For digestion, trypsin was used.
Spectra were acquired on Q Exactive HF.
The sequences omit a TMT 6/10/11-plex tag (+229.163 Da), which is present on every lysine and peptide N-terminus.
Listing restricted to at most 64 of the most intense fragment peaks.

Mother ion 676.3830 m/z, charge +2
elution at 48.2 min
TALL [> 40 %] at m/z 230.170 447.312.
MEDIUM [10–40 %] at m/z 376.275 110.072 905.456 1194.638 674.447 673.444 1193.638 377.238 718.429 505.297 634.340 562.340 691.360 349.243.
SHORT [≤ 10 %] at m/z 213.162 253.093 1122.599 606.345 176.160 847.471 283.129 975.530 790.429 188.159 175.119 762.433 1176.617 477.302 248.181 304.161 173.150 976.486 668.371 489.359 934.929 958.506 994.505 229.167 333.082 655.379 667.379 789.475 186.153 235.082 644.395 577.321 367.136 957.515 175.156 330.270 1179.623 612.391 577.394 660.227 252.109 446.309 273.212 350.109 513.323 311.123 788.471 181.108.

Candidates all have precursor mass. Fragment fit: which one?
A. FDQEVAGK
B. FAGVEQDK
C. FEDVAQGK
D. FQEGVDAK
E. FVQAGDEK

Choose D, FQEGVDAK.

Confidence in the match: near certain
Peak annotations:
- 376.275: y1 +K
- 447.312: y2 +A
- 562.340: y3 +D
- 718.429: y5 +GV
- 847.471: y6 +E
- 975.530: y7 +Q
- 377.238: b1 +F
- 505.297: b2 +Q
- 634.340: b3 +E
- 691.360: b4 +G
- 790.429: b5 +V
- 905.456: b6 +D
- 976.486: b7 +A
- 957.515: y7-H2O
- 958.506: y7-NH3
- 349.243: a1
- 477.302: a2
- 606.345: a3
- 762.433: a5
- 667.379: precursor-H2O^2
- 230.170: intact tag